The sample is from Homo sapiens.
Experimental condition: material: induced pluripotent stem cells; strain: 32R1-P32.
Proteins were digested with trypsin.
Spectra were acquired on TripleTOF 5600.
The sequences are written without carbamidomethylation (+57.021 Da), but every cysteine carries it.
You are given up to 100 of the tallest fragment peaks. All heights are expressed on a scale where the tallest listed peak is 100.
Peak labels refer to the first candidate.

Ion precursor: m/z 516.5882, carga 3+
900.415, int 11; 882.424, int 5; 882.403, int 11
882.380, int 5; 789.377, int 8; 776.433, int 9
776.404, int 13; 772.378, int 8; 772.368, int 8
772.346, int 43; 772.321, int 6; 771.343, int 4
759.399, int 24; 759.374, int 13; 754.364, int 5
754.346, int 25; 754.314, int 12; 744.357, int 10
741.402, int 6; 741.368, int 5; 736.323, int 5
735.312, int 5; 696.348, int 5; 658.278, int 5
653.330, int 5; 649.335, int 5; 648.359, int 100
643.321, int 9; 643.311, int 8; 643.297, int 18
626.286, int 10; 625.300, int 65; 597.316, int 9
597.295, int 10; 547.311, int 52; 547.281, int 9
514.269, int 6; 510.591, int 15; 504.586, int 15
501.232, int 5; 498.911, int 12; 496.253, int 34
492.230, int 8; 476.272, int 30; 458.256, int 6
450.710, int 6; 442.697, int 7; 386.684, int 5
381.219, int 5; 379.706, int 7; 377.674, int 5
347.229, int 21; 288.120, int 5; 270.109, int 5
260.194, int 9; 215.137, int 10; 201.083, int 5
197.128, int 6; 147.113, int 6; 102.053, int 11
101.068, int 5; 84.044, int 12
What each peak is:
* 147.113 = y1
* 260.194 = y2
* 347.229 = y3
* 476.272 = y4
* 547.311 = y5
* 648.359 = y6
* 776.404 = y7
* 653.330 = y11++
* 514.269 = b4
* 643.311 = b5
* 772.346 = b6
* 386.684 = b6++
* 900.415 = b7
* 450.710 = b7++
* 501.232 = b8++
* 458.256 = y4-H2O
* 759.399 = y7-NH3
* 379.706 = y7-H2O++
* 381.219 = b3-H2O
* 496.253 = b4-H2O
* 625.300 = b5-H2O
* 626.286 = b5-NH3
* 754.346 = b6-H2O
* 377.674 = b6-H2O++
* 882.403 = b7-H2O
* 492.230 = b8-H2O++
* 102.053 = a1
* 215.137 = a2
* 744.357 = a6
* 510.591 = p-H2O+++
* 270.109 = internal AES-H2O
* 288.120 = internal AES
* 84.044 = Imm-E-H2O
Matches:
1. ELRDEEQTAESIK (99%)
Modified residues: none
Calculated monoisotopic mass: 1546.7475 Da
Cleavages seen: 10 of 12
Protein: DNA replication licensing factor MCM6 (MCM6, Q14566)
Position in protein: 314-326
Organism: Homo sapiens